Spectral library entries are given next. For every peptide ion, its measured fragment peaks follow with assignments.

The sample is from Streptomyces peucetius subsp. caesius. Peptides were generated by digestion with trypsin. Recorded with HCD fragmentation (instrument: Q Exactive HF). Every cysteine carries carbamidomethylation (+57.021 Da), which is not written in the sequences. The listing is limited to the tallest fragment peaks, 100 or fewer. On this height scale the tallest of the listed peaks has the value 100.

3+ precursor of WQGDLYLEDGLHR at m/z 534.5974
(115.0871 7) (119.0496 10) (120.0811 43) (127.0507 12) (129.1024 39)
(130.0652 16) (130.0867 6) (131.0816 23) (132.0810 33) (136.0760 90)[Imm-Y]
(142.0652 7) (143.0818 7) (143.1179 11) (145.0609 10) (147.1130 10)
(157.1339 8) (158.0927 10)[y(1)-NH3] (159.0769 12) (159.0917 100)[Imm-W] (169.0967 6)
(169.1333 7) (170.0603 81) (173.0558 12) (173.1289 13) (175.1192 55)[y(1)]
(183.1128 8) (186.1250 6) (187.0872 17) (187.1442 6) (199.1809 9)
(201.1234 11) (204.1131 14) (204.1347 11) (214.1188 18) (215.1195 6)
(215.1404 7) (225.6815 6) (225.7137 8) (226.1192 11) (227.0675 5)
(230.0780 12) (233.1285 14) (240.1348 17) (241.6455 6)[y(4)²⁺] (243.1348 5)
(249.1595 19) (258.1456 12) (261.1234 8) (276.1700 14) (277.1550 13)
(283.1049 8) (286.1399 40)[int GDL] (295.1516 8)[y(2)-NH3] (298.1182 16)[b(2)-NH3] (299.0620 5)
(301.1153 8)[int QGD] (301.5133 6) (312.1775 26)[y(2)] (315.1684 5) (354.6744 9)[y(6)-H2O²⁺]
(366.2081 8) (369.1775 16) (386.2046 8) (397.1718 15) (411.2356 7)
(421.2181 17) (425.2629 6)[y(3)] (429.2471 50) (453.1408 8) (466.2722 11)
(469.2520 7) (470.1673 10)[b(4)-NH3] (482.2843 70)[y(4)] (523.7833 24) (555.2497 6)
(557.3380 13) (559.2946 7) (559.8090 6) (560.2357 6) (566.2262 7)
(597.3120 50)[y(5)] (602.8218 7) (695.4064 8) (704.4130 24) (708.3449 14)[y(12)²⁺]
(726.3539 70)[y(6)] (728.3489 7) (731.3991 13) (740.4651 14) (821.4260 7)[y(7)-H2O]
(839.4368 49)[y(7)] (841.4331 15) (874.5136 5) (926.5178 8) (931.5297 9)
(954.5132 10) (990.5275 5) (1002.5077 23)[y(8)] (1003.4979 11) (1046.5668 13)
P(correct): 0.99

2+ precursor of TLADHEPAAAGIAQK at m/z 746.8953
(110.0717 48)[Imm-H] (112.0874 8) (129.1025 53)[y(1)-H2O] (130.0865 14)[y(1)-NH3] (145.0972 10)
(147.1126 30)[y(1)] (158.0926 12) (173.0929 32) (175.1193 100) (187.1439 54)[a(2)]
(195.0878 9) (197.1284 11)[b(2)-H2O] (200.1028 35)[int AAG] (215.1392 26)[b(2)] (226.1191 13)
(239.1134 11) (240.1346 16)[int PAA] (244.1294 14) (246.1554 21) (251.6475 10)
(252.1097 25) (253.0925 11) (257.1603 16)[y(2)-H2O] (258.1441 26)[y(2)-NH3] (260.1060 11)
(267.1090 17) (271.1401 15)[int AAAG] (275.1718 12)[y(2)] (283.1409 10) (289.1621 13)
(301.5228 11) (309.1583 9) (311.1710 8)[int PAAA] (313.1866 8)[int IAQ] (324.1319 12)[int ADH]
(327.1650 10) (342.1758 8) (346.2080 30)[y(3)] (354.1776 8) (368.1926 11)[int PAAAG]
(371.1574 14) (372.1882 15) (398.2031 14) (425.2155 12) (443.2256 11)
(453.1721 9)[int ADHE] (453.2854 9) (481.2787 9)[int PAAAGI] (508.2514 15) (510.2663 18)[a(5)]
(516.3160 14)[y(5)] (518.2528 8) (526.2670 15) (531.3267 26) (538.2624 19)[b(5)]
(544.2785 8) (552.3102 8) (562.3014 13) (587.3596 9)[y(6)] (595.2871 12)
(597.3011 17) (612.3837 11) (639.3100 9)[a(6)] (639.8199 11)[y(13)²⁺] (640.3143 14)
(649.2947 12)[b(6)-H2O] (667.3049 65)[b(6)] (680.3776 12) (686.3061 20) (690.3372 9)
(702.3646 10) (715.4127 8) (716.3948 9) (728.3977 20) (729.3884 20)
(730.3751 10) (737.8855 21)[parent-H2O²⁺] (785.3712 30) (826.4766 99)[y(9)] (898.4650 24)
(901.4029 24) (902.4177 13) (906.4471 13)[b(9)] (955.5186 16)[y(10)] (967.5029 8)
(977.4678 8)[b(10)] (1016.4854 9)[b(11)-H2O] (1034.4888 30)[b(11)] (1035.5117 21) (1086.5076 9)
(1092.5619 13)[y(11)] (1103.5334 10) (1137.5907 10) (1147.5790 10)[b(12)] (1205.6172 8)
(1207.5775 11) (1218.6167 12)[b(13)] (1240.5980 12) (1250.6753 8) (1278.6517 8)[y(13)]
P(correct): 0.99